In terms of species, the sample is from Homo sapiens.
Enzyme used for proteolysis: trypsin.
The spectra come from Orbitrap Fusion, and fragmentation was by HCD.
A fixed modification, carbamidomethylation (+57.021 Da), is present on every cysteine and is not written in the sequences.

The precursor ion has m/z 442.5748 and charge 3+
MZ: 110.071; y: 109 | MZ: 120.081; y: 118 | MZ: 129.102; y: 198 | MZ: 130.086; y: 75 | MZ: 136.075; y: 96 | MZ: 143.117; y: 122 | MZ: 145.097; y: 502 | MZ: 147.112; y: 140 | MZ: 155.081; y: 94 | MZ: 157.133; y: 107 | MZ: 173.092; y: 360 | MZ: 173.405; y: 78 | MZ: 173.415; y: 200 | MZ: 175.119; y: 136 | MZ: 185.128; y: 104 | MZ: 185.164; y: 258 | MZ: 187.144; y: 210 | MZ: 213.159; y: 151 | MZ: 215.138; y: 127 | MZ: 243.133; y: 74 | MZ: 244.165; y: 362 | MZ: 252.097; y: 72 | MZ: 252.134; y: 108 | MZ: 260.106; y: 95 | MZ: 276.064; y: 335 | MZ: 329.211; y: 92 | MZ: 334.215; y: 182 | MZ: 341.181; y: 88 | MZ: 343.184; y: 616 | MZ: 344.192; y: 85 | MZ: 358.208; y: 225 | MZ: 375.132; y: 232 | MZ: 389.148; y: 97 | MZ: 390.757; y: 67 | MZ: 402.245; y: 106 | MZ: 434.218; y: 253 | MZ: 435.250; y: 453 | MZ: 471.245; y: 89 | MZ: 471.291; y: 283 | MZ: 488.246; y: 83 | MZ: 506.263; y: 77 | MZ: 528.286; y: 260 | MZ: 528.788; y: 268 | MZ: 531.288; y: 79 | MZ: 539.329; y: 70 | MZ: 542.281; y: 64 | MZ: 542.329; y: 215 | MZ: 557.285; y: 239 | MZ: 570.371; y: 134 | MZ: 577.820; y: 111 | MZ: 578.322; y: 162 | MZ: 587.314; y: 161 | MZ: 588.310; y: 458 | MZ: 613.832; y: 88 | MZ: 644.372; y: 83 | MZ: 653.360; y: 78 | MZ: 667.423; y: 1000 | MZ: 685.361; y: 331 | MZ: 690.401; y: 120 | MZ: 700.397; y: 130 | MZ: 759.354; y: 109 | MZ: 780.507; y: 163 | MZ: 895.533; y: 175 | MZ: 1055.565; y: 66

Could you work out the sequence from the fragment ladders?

The 3+ precursor at m/z 442.5748 corresponds to a neutral mass of 1324.703 Da.

Series: y; read from: C-terminus; start: water plus a proton (19.018):
y1 147.112: +128.094 = K
y2 244.165: +97.053 = P
y3 358.208: +114.043 = N
y4 471.291: +113.083 = L/I
y5 542.329: +71.038 = A
Intact peptide (MH+) less the final y ion: 783.38 = an unresolved gap

b ions read from the N-terminal end; the starting point is a proton (1.007):
b2 213.159: +212.152 = a gap that could be L/I + V
b4 471.245: +258.086 = a mass that would fit E + E
b5 542.281: +71.036 = A

Joining the ladders at b 542.281 and y 542.329: 242.11 = a gap that could be E + L/I, or N + Q

Putting the steps together: [212.152][258.086]A[242.11]ALNPK. This is not a full sequence. Read L as L or I.

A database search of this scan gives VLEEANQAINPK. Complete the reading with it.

Gap 212.152 -> VL (212.152)
Gap 258.086 -> EE (258.085)
Gap 242.11 -> NQ (242.102)
Peptide mass: 1324.699 Da (calculated).

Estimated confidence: 99%
Peak labels:
| m/z | ion |
|---|---|
| 129.102 | y1-H2O |
| 130.086 | y1-NH3 |
| 147.112 | y1 |
| 185.164 | a2 |
| 213.159 | b2 |
| 244.165 | y2 |
| 341.181 | y3-NH3 |
| 358.208 | y3 |
| 471.245 | b4 |
| 471.291 | y4 |
| 542.281 | b5 |
| 542.329 | y5 |
| 557.285 | y10^2 |
| 653.360 | y6-NH3 |
Probable co-eluting peptide: TAVCDIPPRGLK/3 at m/z 442.91, with b2 173.092, y5 570.371, y6 667.423, y7 780.507, y8 895.533, y9 1055.565